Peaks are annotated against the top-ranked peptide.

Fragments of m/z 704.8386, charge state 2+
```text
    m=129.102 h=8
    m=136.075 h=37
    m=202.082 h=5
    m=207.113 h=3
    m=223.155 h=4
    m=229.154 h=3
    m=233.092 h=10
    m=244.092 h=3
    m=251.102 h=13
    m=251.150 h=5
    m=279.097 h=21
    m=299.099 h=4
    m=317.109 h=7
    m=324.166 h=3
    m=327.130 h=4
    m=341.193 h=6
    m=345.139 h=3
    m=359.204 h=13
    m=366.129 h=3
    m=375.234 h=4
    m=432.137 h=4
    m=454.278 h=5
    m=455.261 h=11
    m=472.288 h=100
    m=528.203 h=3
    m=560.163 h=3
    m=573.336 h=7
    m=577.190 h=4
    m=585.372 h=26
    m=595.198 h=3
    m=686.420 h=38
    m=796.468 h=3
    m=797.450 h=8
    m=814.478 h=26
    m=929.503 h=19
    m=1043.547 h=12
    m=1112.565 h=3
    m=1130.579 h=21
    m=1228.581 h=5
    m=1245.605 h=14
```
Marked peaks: 375.234: y3; 472.288: y4; 585.372: y5; 686.420: y6; 814.478: y7; 929.503: y8; 1043.547: y9; 1130.579: y10; 1245.605: y11; 279.097: b2; 366.129: b3; 595.198: b5; 454.278: y4-H2O; 455.261: y4-NH3; 796.468: y7-H2O; 797.450: y7-NH3; 1112.565: y10-H2O; 1228.581: y11-NH3; 577.190: b5-H2O; 251.102: a2; 202.082: int SN; 244.092: int DQ; 299.099: int DSN-H2O; 317.109: int DSN; 327.130: int DQT-H2O; 341.193: int PSR; 345.139: int DQT; 432.137: int DSND; 136.075: immonium Y
Proposed sequence: YDSNDQTLPSRL
Assignment confidence: 99%
Mods: none; Elemental formula: C59H93N17O23; Monoisotopic mass: 1407.6630 Da; Mass error: -0.3 ppm; Explained intensity: 87%; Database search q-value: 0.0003; Protein: Piwi-like protein 1 (prg-1, P90786)

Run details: Material from Caenorhabditis elegans was analysed. Sample details: strain: syp-4::ha(ie29); gfp::cosa-1(meIs8); genotype: HA-tagged SYP-4, GFP-tagged COSA-1; material: meiotic nuclei from germline; time: young adult (48 hours after L1); medium: peptone-enriched nematode growth medium with E. coli OP50; treatment: bait: anti-HA antibody (SYP-4::HA); extract: anti-HA immunoprecipitation, in-gel digestion. Protein cleavage by chymotrypsin.